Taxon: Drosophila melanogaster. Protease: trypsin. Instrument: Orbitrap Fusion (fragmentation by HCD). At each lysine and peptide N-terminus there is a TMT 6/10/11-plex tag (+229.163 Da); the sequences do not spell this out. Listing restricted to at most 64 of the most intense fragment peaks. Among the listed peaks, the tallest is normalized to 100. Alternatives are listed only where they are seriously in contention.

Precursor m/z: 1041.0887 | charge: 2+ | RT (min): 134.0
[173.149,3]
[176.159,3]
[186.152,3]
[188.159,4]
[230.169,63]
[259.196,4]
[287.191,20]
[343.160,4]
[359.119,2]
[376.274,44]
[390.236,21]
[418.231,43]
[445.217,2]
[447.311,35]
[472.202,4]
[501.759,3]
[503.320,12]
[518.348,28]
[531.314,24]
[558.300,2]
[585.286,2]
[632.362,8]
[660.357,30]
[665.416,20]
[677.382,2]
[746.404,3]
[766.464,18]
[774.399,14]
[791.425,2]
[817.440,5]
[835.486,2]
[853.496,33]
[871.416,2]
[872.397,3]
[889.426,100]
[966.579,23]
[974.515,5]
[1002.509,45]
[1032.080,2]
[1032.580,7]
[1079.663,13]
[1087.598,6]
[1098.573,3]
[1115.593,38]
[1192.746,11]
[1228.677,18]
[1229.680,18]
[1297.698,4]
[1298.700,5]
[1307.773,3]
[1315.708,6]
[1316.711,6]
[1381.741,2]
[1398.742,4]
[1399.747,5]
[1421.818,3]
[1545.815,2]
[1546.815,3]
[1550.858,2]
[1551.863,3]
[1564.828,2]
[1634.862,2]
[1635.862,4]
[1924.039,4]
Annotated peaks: y1 376.274, y2 447.311, y3 518.348, y4 665.416, y5 766.464, y6 853.496, y7 966.579, y8 1079.663, y9 1192.746, y10 1307.773, y11 1421.818, y12 1550.858, b1 287.191, b2 418.231, b3 531.314, b4 660.357, b5 774.399, b6 889.426, b7 1002.509, b8 1115.593, b9 1228.677, b10 1315.708, b13 1634.862, y6-H2O 835.486, b6-H2O 871.416, b6-NH3 872.397, b8-NH3 1098.573, b10-H2O 1297.698, b11-H2O 1398.742, b12-H2O 1545.815, a1 259.196, a2 390.236, a3 503.320, a4 632.362, a5 746.404, a7 974.515, a8 1087.598, prec-H2O++ 1032.080, prec-NH3++ 1032.580, internal-NDL 343.160, internal-END 359.119, internal-LEND 472.202, tag ion 230.169, b9 13C 1229.680, b10-H2O 13C 1298.700, b10 13C 1316.711, b11-H2O 13C 1399.747, b12-H2O 13C 1546.815, y12 13C 1551.863, b13 13C 1635.862
Sequence: GMLENDLLLSTFAAK
Certainty: near certain, 99%
Not ruled out: -
Modified residues: only the fixed ones
Calculated monoisotopic mass: 2080.1644 Da
Cleavages seen: 14 of 14
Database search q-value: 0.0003
Protein's organism: Drosophila melanogaster
Order not fixed by the main ion series: none